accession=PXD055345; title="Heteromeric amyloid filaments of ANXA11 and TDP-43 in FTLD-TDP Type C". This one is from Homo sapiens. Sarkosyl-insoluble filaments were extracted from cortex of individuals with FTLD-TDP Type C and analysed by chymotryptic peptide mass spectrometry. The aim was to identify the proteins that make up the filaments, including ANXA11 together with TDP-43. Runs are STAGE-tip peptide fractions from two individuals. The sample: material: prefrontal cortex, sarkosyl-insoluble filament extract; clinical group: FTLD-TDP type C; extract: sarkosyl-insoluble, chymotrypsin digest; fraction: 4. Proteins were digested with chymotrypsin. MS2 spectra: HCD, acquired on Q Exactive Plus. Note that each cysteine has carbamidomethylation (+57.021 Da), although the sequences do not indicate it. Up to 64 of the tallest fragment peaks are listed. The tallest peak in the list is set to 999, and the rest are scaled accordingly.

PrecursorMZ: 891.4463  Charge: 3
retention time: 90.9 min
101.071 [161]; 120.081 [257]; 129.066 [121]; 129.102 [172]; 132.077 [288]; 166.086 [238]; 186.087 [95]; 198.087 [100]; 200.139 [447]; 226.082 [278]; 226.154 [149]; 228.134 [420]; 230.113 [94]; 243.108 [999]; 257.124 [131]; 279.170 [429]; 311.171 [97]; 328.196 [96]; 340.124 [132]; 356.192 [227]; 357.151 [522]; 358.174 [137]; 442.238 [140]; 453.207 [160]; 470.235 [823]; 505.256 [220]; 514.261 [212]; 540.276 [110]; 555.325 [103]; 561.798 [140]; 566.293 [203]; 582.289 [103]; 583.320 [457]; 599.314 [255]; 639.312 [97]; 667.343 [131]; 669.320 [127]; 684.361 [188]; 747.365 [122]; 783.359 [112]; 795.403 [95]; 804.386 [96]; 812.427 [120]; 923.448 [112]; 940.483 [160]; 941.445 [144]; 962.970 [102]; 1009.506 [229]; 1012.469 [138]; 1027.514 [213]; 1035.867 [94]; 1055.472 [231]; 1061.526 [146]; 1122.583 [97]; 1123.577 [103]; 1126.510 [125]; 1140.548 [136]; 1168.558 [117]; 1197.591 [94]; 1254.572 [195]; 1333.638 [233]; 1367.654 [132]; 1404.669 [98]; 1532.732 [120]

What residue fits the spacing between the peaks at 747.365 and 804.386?
The peaks are 57.021 apart, matching glycine (G) with residue mass 57.021.

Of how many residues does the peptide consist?
26 residues long.

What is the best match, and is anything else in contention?
1) NQNLLTQQSIGAAGSQKEGPEGANLF	very strong, 99%

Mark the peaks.
* 101.071 = Q immonium
* 120.081 = F immonium
* 129.066 = GA internal
* 166.086 = y1
* 186.087 = AN internal
* 200.139 = NL-CO internal
* 226.082 = b2-NH3
* 228.134 = NL internal
* 230.113 = TQ internal
* 243.108 = b2
* 257.124 = QQ internal
* 279.170 = y2
* 340.124 = b3-NH3
* 356.192 = QNL internal
* 357.151 = b3
* 358.174 = TQQ internal
* 442.238 = a4
* 453.207 = b4-NH3
* 470.235 = b4
* 555.325 = a5
* 566.293 = b5-NH3
* 582.289 = PEGANL internal
* 583.320 = b5
* 667.343 = b6-NH3
* 684.361 = b6
* 747.365 = y7
* 795.403 = b7-NH3
* 804.386 = y8
* 812.427 = b7
* 923.448 = b8-NH3
* 940.483 = b8
* 1009.506 = b9-H2O
* 1027.514 = b9
* 1061.526 = y10
* 1122.583 = b10-H2O
* 1123.577 = b10-NH3
* 1197.591 = b24 2+
* 1333.638 = y13
* 1404.669 = y14
* 1532.732 = y16